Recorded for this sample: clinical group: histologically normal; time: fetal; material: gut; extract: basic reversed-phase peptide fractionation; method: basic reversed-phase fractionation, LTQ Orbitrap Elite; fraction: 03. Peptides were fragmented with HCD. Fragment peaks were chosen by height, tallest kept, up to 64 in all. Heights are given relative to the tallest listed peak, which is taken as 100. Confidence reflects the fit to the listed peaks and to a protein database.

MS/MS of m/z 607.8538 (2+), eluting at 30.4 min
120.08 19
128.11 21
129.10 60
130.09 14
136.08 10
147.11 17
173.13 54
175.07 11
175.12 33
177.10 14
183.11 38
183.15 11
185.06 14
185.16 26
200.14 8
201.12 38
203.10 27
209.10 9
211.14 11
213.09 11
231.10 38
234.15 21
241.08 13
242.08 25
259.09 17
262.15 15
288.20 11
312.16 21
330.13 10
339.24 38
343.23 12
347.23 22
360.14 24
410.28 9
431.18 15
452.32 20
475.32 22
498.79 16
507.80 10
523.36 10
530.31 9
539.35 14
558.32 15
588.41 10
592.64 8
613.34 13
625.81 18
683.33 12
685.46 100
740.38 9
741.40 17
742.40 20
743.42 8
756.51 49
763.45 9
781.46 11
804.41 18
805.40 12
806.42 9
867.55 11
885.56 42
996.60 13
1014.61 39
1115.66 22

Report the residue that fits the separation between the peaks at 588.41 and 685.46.
Between the peaks lies a gap of 97.05, matching proline (P), for which the residue mass is 97.05.

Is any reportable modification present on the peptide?
No, there is none to report.

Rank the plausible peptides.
{"VTEEAPLKLSK": 0.99}

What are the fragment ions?
129.10 is y1-H2O; 130.09 is y1-NH3; 147.11 is y1; 173.13 is a2; 183.11 is b2-H2O; 201.12 is b2; 234.15 is y2; 312.16 is b3-H2O; 330.13 is int(EEA); 339.24 is int(PLK); 343.23 is y6^2+; 347.23 is y3; 360.14 is int(TEE); 410.28 is int(APLK); 431.18 is int(TEEA); 452.32 is int(PLKL); 475.32 is y4; 498.79 is y9-H2O^2+; 507.80 is y9^2+; 539.35 is int(PLKLS); 558.32 is y10^2+; 588.41 is y5; 685.46 is y6; 740.38 is b7

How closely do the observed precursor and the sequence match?
The theoretical m/z is 607.8532, which gives an error of +1.0 ppm.

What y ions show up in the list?
y1, y2, y3, y4, y5, y6, y9 and y10.